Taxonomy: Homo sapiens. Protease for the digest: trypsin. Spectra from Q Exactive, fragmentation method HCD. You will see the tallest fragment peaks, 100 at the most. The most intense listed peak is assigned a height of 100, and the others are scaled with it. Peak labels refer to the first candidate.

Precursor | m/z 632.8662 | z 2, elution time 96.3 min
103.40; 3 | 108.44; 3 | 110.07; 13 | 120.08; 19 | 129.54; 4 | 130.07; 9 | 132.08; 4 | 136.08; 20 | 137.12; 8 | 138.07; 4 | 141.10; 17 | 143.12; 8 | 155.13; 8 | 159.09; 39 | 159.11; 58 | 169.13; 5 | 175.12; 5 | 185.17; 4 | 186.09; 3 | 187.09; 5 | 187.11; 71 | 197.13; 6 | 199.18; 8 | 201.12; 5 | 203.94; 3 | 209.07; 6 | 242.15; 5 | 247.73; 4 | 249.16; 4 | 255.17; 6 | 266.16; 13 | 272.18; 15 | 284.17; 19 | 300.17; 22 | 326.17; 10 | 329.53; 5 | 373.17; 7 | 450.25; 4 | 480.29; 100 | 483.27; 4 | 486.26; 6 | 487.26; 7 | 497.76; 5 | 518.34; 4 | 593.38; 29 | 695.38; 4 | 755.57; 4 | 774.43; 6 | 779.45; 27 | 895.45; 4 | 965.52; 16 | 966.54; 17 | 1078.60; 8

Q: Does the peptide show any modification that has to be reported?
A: Yes, the peptide bears a heavy SILAC label on K10.

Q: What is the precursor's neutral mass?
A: The calculation (m/z − 1.00728) × 2 returns 1263.718 Da.

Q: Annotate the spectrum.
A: 155.13 -> y1 | 284.17 -> y2 | 480.29 -> y4 | 593.38 -> y5 | 779.45 -> y6 | 965.52 -> y7 | 483.27 -> y7^2 | 1078.60 -> y8 | 187.11 -> b2 | 137.12 -> y1-18 | 266.16 -> y2-18 | 159.11 -> a2 | 169.13 -> internal PV-28 | 197.13 -> internal PV | 326.17 -> internal PVE | 373.17 -> internal WW | 159.09 -> Imm-W

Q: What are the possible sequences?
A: SVLWWLPVEK(+8.01)
Probability: 99%